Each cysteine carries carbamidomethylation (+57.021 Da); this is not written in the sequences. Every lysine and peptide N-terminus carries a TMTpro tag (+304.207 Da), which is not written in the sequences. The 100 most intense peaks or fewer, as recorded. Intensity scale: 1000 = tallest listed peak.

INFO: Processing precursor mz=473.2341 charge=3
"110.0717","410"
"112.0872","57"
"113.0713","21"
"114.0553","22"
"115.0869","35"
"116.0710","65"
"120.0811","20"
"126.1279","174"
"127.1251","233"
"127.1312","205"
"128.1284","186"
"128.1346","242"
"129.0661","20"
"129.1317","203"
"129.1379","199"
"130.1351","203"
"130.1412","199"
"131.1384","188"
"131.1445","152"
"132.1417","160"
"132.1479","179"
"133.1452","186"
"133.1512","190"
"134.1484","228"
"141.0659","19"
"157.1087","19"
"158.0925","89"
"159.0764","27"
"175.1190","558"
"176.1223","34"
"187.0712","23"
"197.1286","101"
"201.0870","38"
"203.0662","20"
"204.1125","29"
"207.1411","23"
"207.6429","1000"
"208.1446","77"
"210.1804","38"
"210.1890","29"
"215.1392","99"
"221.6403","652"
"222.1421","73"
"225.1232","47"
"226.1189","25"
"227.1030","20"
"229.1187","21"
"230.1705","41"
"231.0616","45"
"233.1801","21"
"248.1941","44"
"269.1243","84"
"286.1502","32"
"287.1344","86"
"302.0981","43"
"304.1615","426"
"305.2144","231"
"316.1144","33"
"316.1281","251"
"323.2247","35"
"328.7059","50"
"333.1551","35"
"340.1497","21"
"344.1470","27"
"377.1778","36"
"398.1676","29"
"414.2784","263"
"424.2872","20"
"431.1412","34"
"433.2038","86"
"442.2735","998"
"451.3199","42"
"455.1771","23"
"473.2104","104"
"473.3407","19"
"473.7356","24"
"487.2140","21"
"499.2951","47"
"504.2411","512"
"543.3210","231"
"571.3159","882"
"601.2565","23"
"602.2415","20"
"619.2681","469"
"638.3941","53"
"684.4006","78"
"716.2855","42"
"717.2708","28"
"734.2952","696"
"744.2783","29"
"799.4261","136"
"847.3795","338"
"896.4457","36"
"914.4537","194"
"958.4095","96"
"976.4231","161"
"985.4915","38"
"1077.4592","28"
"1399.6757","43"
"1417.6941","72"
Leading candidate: HELDDAEER, 99%
Formula: C52[13C]7H93N15[15N]2O23
Error: -0.1 ppm
Explained intensity: 81%
Observed mass: 1416.680 Da
Peptide ends: one end was not made by the enzyme
Residues the ladder does not order: none
Peak annotations:
m/z 442.2735: b1
m/z 571.3159: b2
m/z 734.2952: y6
m/z 221.6403: b1^2
m/z 175.1190: y1
m/z 504.2411: y4
m/z 619.2681: y5
m/z 304.1615: y2
m/z 110.0717: imm H
m/z 847.3795: y7
m/z 414.2784: a1
m/z 128.1346: tag reporter
m/z 127.1251: tag reporter
m/z 305.2144: whole tag
m/z 543.3210: a2
m/z 134.1484: tag reporter
m/z 127.1312: tag reporter
m/z 129.1317: tag reporter
m/z 130.1351: tag reporter
m/z 130.1412: tag reporter
m/z 129.1379: tag reporter
m/z 914.4537: b5
m/z 133.1512: tag reporter
m/z 131.1384: tag reporter
m/z 128.1284: tag reporter
m/z 133.1452: tag reporter
m/z 132.1479: tag reporter
m/z 126.1279: tag reporter
m/z 976.4231: y8
m/z 132.1417: tag reporter
m/z 131.1445: tag reporter
m/z 799.4261: b4
m/z 958.4095: y8-H2O
m/z 158.0925: y1-NH3
m/z 433.2038: y3
m/z 287.1344: y2-NH3
m/z 684.4006: b3
m/z 222.1421: b1^2+i
m/z 1417.6941: p
m/z 112.0872: imm R-NH3
m/z 231.0616: DD internal
m/z 302.0981: DDA internal
m/z 716.2855: y6-H2O
m/z 201.0870: AE internal
m/z 985.4915: b6
m/z 896.4457: b5-H2O
m/z 176.1223: y1+i
m/z 431.1412: DDAE internal
m/z 316.1144: DAE internal
m/z 286.1502: y2-H2O
m/z 717.2708: y6-NH3
m/z 344.1470: LDD internal
m/z 159.0764: DA-CO internal
m/z 187.0712: DA internal
m/z 601.2565: y5-H2O
m/z 487.2140: y4-NH3
m/z 229.1187: LD internal
m/z 602.2415: y5-NH3
m/z 203.0662: DD-CO internal
m/z 157.1087: y1-H2O

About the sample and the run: The sample derives from Python bivittatus. The protease used was trypsin. Spectra were acquired on Q Exactive HF-X. Note that fragments of known charge are reported as if singly charged.